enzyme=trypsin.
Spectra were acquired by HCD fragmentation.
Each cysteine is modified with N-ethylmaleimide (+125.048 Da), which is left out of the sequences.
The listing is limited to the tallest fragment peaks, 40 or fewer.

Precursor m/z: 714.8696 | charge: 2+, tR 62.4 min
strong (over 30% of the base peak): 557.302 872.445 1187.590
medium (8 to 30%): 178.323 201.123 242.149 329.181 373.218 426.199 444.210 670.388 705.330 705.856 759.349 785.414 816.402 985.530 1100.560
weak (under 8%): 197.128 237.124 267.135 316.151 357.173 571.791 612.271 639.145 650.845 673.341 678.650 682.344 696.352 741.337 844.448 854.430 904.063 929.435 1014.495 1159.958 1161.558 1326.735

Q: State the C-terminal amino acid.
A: The residue is arginine (R).

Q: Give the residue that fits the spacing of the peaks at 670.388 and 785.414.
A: The step is 115.026; aspartate (D) has residue mass 115.027 and matches it.

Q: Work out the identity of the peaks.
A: 373.218 -> y3, 670.388 -> y6, 785.414 -> y7, 985.530 -> y9, 1100.560 -> y10, 1187.590 -> y11, 650.845 -> y12^2, 242.149 -> b3, 329.181 -> b4, 444.210 -> b5, 557.302 -> b6, 759.349 -> b8, 872.445 -> b9, 426.199 -> b5-H2O, 741.337 -> b8-H2O, 854.430 -> b9-H2O, 705.856 -> parent-H2O^2, 201.123 -> internal LS, 316.151 -> internal LSD

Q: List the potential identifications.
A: GALSDLSDLPSPTR
Confidence in the match: almost certain, 99%

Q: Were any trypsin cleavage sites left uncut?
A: No missed cleavages.

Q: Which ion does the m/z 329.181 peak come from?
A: m/z 329.181 is b4: the first 4 residues (GALS), charge 1+.

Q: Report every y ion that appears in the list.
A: y3, y6, y7, y9, y10, y11 and y12.

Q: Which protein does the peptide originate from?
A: ubiquitinyl hydrolase 1 (AAT19DRAFT_12059, A0A2T0AF48, Rhodotorula toruloides), residues 312 to 325 (shared; other genes: 2).